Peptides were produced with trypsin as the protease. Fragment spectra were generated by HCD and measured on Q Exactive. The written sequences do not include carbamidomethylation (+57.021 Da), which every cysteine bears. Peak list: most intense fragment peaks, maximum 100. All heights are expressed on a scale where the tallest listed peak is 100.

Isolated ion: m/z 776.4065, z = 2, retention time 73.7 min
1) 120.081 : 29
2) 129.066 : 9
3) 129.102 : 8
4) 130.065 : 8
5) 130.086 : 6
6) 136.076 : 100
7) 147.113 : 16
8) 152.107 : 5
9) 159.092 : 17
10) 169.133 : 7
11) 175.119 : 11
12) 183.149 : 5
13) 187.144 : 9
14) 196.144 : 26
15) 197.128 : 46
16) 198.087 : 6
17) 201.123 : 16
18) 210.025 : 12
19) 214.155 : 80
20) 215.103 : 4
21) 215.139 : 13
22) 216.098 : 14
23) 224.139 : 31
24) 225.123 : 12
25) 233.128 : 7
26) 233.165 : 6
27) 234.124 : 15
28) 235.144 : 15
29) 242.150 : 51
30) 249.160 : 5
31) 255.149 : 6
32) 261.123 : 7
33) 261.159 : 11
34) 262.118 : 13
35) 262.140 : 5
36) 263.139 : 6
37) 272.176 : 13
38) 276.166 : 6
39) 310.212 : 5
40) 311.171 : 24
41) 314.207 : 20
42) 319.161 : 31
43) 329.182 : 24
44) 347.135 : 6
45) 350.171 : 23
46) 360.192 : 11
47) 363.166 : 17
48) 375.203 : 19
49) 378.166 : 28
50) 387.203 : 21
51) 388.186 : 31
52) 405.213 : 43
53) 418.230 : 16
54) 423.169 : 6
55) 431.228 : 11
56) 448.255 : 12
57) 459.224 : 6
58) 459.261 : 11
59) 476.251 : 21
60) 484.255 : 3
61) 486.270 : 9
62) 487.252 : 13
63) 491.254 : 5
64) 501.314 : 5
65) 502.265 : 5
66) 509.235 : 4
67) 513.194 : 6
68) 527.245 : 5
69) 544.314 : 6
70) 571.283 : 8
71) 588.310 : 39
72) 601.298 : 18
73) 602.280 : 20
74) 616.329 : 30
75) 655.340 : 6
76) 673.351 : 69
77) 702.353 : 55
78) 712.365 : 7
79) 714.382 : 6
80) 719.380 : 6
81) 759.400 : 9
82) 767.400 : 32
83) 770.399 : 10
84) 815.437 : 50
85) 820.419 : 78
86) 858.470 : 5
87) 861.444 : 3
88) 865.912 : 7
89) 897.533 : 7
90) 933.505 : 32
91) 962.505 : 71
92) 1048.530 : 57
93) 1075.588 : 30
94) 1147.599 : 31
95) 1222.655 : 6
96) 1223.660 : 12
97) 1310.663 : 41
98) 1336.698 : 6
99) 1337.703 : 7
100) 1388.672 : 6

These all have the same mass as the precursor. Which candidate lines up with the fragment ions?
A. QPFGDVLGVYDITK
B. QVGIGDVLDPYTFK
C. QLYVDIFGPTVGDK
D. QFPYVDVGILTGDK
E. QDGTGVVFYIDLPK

Candidate C, QLYVDIFGPTVGDK. Matched fragment ions of the b and y series: 2 for A, 3 for B, 13 for C, 4 for D and 3 for E.

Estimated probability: 0.99
Marked peaks:
147.11: y1
262.14: y2
319.16: y3
418.23: y4
616.33: y6
673.35: y7
820.42: y8
933.51: y9
1048.53: y10
1147.60: y11
1310.66: y12
242.15: b2
405.21: b3
129.10: y1-H2O
130.09: y1-NH3
655.34: y7-H2O
224.14: b2-H2O
225.12: b2-NH3
387.20: b3-H2O
388.19: b3-NH3
486.27: b4-H2O
487.25: b4-NH3
601.30: b5-H2O
602.28: b5-NH3
714.38: b6-H2O
861.44: b7-H2O
1388.67: b13-NH3
214.16: a2
767.40: prec-H2O^2+
201.12: TV internal
215.10: VD internal
233.17: IF-CO internal
235.14: YV-CO internal
261.16: IF internal
263.14: YV internal
378.17: YVD internal
120.08: imm(F)
136.08: imm(Y)